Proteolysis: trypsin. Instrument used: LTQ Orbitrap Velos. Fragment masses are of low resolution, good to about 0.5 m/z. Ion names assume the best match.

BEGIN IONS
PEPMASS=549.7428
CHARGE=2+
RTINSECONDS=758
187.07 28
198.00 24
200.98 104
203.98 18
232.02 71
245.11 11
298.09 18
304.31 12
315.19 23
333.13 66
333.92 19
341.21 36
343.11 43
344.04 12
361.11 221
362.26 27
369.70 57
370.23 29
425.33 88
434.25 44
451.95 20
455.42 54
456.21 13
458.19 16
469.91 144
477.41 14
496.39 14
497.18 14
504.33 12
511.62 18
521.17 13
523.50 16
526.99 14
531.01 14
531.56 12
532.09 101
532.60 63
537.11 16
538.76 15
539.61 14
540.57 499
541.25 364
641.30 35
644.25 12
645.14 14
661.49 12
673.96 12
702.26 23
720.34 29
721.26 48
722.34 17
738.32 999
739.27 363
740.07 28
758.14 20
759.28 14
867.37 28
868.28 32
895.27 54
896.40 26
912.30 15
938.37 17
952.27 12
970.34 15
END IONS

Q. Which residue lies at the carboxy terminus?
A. Residue: lysine (K).

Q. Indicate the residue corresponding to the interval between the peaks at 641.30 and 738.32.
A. The spacing comes out at 97.02. That corresponds to proline (P), residue mass 97.05.

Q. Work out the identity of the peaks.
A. 341.21 -> y3 +HGK, 641.30 -> y5 +WN, 738.32 -> y6 +P, 369.70 -> y6^2, 434.25 -> y7^2 +E, 469.91 -> y8^2 +A, 232.02 -> b3 +GCA, 361.11 -> b4 +E, 895.27 -> b8, 187.07 -> y2-17, 720.34 -> y6-18, 721.26 -> y6-17, 425.33 -> y7-18^2, 343.11 -> b4-18, 333.13 -> a4, 540.57 -> p-18^2, 362.26 -> b4 M+1, 722.34 -> y6-17 M+1, 739.27 -> y6 M+1, 896.40 -> b8 M+1

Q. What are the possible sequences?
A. GCAEPWNHGK, confident

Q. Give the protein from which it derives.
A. Immunoglobulin heavy constant alpha 1 (IGHA1, P01876), residues 191 to 200.

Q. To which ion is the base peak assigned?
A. The m/z 738.32 peak is y6, meaning the last 6 residues (PWNHGK), charge 1+.

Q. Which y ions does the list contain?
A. y3, y5, y6, y7 and y8.